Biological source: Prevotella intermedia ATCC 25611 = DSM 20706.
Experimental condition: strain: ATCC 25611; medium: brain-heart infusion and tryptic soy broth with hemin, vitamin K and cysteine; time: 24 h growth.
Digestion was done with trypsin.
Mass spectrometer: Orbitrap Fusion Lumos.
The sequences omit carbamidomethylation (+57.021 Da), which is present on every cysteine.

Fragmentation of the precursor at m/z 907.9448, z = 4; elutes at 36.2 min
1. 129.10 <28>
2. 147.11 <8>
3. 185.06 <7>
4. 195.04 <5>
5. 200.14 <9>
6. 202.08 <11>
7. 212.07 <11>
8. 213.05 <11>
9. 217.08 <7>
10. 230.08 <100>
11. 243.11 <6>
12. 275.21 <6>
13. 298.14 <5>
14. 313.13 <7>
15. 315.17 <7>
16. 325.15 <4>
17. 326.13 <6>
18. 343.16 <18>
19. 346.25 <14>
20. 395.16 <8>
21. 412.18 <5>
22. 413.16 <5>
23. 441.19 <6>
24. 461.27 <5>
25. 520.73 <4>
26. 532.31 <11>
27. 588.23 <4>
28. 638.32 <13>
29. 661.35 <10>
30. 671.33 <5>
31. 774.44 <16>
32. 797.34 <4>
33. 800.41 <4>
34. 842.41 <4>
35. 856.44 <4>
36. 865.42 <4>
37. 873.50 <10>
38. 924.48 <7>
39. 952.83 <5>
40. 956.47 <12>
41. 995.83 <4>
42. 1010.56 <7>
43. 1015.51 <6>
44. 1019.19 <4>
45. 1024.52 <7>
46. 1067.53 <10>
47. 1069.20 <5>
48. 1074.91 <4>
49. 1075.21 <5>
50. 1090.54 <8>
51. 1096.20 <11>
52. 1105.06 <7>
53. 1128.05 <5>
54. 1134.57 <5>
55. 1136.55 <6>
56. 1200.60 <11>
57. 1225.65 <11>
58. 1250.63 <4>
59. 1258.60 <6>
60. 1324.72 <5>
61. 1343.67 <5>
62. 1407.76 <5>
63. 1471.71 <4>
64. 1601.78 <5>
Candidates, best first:
  DNLSESELNQVKDQVW[+31.9898]QQMVTNHVLEADAKK, probability 65%
  DNLSESELNQVKDQVWQQM[+31.9898]VTNHVLEADAKK, probability 20%
  other, probability 15%
Identified fragments, assuming the first: 129.10 is y1-H2O, 147.11 is y1, 200.14 is AK internal, 202.08 is a2, 212.07 is b2-H2O, 213.05 is b2-NH3, 217.08 is SE internal, 230.08 is b2, 243.11 is NQ internal, 275.21 is y2, 315.17 is a3, 325.15 is b3-H2O, 326.13 is b3-NH3, 343.16 is b3, 346.25 is y3, 412.18 is b4-H2O, 413.16 is b4-NH3, 461.27 is y4, 532.31 is y5, 661.35 is y6, 774.44 is y7, 856.44 is y15^2+, 873.50 is y8, 956.47 is y16-H2O^2+, 1010.56 is y9, 1096.20 is y28^3+, 1128.05 is y19-NH3^2+, 1136.55 is y19^2+, 1200.60 is y20^2+, 1225.65 is y11, 1324.72 is y12